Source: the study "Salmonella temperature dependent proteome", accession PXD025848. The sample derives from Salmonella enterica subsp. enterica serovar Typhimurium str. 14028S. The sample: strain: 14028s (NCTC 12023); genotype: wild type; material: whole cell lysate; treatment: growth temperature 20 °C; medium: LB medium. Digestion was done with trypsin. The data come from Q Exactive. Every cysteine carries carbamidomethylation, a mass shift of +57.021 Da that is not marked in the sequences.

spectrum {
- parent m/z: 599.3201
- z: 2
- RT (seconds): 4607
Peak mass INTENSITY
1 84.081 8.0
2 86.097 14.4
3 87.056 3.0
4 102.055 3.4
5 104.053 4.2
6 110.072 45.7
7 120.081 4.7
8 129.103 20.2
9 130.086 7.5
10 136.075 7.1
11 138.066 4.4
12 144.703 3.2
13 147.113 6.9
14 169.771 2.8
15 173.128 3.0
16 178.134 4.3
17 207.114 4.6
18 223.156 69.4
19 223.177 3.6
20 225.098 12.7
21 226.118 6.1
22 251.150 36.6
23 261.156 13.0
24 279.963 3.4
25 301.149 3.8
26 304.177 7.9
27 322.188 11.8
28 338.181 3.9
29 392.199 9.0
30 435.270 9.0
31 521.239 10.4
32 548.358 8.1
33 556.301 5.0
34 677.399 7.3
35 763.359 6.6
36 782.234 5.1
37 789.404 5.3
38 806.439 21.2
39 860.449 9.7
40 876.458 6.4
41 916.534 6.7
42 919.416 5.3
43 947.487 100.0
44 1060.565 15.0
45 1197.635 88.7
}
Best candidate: HIALLEEMNK
Posterior probability: 99%
Lower-ranked matches: none in contention
Modifications: none | Chemical formula: C52H88N14O16S | Explained intensity: 84% | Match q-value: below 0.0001 | Measured neutral mass: 1196.626 Da
Labelled peaks: 947.487: y8; 1197.635: precursor; 223.156: a2; 110.072: immonium H; 251.150: b2; 806.439: b7; 129.103: y1-H2O; 1060.565: y9; 86.097: immonium L/I; 261.156: y2; 322.188: b3; 521.239: y4; 392.199: y3; 435.270: b4; 548.358: b5; 84.081: immonium K-NH3; 304.177: b3-H2O; 130.086: y1-NH3; 677.399: b6; 147.113: y1; 763.359: y6; 876.458: y7; 104.053: immonium M; 102.055: immonium E; 87.056: immonium N